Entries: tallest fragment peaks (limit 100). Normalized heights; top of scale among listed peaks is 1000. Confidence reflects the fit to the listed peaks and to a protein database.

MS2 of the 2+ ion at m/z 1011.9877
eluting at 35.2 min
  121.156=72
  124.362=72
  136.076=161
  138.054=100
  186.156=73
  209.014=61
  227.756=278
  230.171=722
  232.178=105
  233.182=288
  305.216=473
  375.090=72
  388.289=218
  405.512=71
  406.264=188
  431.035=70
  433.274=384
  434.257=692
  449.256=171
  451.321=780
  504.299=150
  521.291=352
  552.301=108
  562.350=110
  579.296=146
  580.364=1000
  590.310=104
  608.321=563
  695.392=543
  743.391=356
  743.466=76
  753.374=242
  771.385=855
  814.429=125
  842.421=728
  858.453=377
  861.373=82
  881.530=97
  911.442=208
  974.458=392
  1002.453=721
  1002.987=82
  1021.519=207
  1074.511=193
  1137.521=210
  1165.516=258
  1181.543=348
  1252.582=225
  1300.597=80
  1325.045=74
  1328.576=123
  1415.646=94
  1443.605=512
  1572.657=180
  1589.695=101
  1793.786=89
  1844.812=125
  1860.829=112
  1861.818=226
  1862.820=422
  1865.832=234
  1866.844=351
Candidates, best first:
1. [+304.2071]-ESSYAC[+57.0215]YYDEK[+304.2071]: 0.99
Molecular formula: C77[13C]14H133N15[15N]4O30S; Theoretical neutral mass: 2021.9538 Da; Mass error: +3.5 ppm; Share of listed intensity explained: 67%; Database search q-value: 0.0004; From protein: Legumain (LGMN, Q99538); Taxon: Homo sapiens; Precursor neutral mass: 2021.961 Da
Ions assigned: 580.36 y2, 771.39 b4, 451.32 y1, 842.42 b5, 1002.45 b6, 434.26 b1, 608.32 b3, 695.39 y3, 1443.61 b9, 305.22 tag ion, 974.46 a6, 858.45 y4, 743.39 a4, 521.29 b2, 1181.54 y6, 1165.52 b7, 753.37 b4-H2O, 1252.58 y7, 1137.52 a7, 1021.52 y5, 406.26 a1, 1572.66 b10, 136.08 imm Y, 814.43 a5, 1328.58 b8, 562.35 y2-H2O, 590.31 b3-H2O, 1589.70 y10, 1415.65 y8, 1002.99 precursor-H2O(2+)

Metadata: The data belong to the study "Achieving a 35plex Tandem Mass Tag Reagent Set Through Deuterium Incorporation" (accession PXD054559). The sample comes from Homo sapiens. Sample conditions: material: cells. Enzyme used for proteolysis: trypsin. Fragmentation mode: HCD.